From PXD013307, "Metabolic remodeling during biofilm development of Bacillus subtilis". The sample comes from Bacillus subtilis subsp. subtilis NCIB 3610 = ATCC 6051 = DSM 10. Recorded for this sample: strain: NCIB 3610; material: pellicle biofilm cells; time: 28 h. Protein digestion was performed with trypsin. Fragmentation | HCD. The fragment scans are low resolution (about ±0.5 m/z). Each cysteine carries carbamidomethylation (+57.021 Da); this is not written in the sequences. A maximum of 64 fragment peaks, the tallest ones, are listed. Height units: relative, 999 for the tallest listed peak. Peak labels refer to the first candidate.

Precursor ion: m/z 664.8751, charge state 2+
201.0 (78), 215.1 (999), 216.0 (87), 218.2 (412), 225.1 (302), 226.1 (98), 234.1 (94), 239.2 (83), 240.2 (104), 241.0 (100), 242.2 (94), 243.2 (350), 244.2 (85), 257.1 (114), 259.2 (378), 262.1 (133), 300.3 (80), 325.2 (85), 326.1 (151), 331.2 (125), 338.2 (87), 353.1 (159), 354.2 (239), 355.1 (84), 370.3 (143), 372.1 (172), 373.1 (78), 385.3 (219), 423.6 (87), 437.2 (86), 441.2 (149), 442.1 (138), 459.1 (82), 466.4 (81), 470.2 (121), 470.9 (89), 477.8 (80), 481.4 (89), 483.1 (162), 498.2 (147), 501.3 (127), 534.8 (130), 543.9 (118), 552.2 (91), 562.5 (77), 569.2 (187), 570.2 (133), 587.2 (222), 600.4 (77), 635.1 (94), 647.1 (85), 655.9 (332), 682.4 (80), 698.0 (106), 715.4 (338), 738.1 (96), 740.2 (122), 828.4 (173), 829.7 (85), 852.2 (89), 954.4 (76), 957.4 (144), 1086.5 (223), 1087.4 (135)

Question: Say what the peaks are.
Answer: 218.2 [y2], 331.2 [y3], 459.1 [y4], 587.2 [y5], 715.4 [y6], 828.4 [y7], 957.4 [y8], 1086.5 [y9], 543.9 [y9^2+], 600.4 [y10^2+], 243.2 [b2], 372.1 [b3], 201.0 [y2-17], 441.2 [y4-18], 225.1 [b2-18], 483.1 [b4-18], 852.2 [b7-18], 215.1 [a2], 655.9 [prec-18^2+], 1087.4 [y9 M+1]

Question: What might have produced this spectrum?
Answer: ELEELKQQLAK 99%

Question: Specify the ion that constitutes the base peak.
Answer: The m/z 215.1 peak is a2, meaning the first 2 residues (EL), charge 1+, minus CO.